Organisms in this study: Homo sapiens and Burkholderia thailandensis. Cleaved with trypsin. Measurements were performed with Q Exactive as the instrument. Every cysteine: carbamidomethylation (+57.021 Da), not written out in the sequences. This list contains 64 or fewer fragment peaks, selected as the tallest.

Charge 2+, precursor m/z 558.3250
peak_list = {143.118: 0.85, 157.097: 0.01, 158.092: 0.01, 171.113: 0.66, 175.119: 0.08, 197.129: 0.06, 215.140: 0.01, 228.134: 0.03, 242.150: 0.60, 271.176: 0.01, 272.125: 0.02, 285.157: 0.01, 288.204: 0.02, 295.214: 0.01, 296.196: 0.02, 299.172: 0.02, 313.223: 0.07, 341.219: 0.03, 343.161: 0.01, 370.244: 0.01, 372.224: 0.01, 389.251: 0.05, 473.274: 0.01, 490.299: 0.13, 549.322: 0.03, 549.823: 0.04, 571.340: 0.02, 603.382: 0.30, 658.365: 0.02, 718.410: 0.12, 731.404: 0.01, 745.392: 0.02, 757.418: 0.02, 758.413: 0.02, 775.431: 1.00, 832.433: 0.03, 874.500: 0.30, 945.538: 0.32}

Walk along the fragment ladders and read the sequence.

With a charge of 2+, the precursor at m/z 558.3250 amounts to 1114.635 Da as a neutral molecule.

For the y series, read from the C-terminus and start from water plus a proton (19.018):
y1 175.119: +156.101 = R
y2 288.204: +113.085 = L/I
y3 389.251: +101.047 = T
y4 490.299: +101.048 = T
y5 603.382: +113.083 = L/I
y6 718.410: +115.028 = D
y7 775.431: +57.021 = G
y8 874.500: +99.069 = V
y9 945.538: +71.038 = A
Remaining mass between the last y ion and MH+: 170.10 = possibly A + V, or G + L/I (order not shown)

b ions in order from the N-terminus, measured from a proton (1.007):
b2 171.113: +170.106 = possibly A + V, or G + L/I (order not shown)
b3 242.150: +71.037 = A
b4 341.219: +99.069 = V

Putting the steps together: [170.106 Da]AVGDLTTLR. This is not a full sequence. Any L could be I.

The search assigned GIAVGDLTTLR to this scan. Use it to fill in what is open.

Gap 170.106 -> GI (170.106)
Calculated mass 1114.635 Da; observed 1114.635 Da.

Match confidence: high, 99%
Fragment matches:
y1: 175.119
y2: 288.204
y3: 389.251
y4: 490.299
y5: 603.382
y6: 718.410
y7: 775.431
y8: 874.500
y9: 945.538
y9^2: 473.274
b2: 171.113
b3: 242.150
b4: 341.219
y1-NH3: 158.092
y2-NH3: 271.176
y3-NH3: 372.224
y7-H2O: 757.418
a2: 143.118
a4: 313.223
precursor-H2O^2: 549.322
VG internal: 157.097
LT-H2O internal: 197.129
LT internal: 215.140
AVG internal: 228.134
VGD internal: 272.125
AVGD internal: 343.161
precursor-H2O^2 13C: 549.823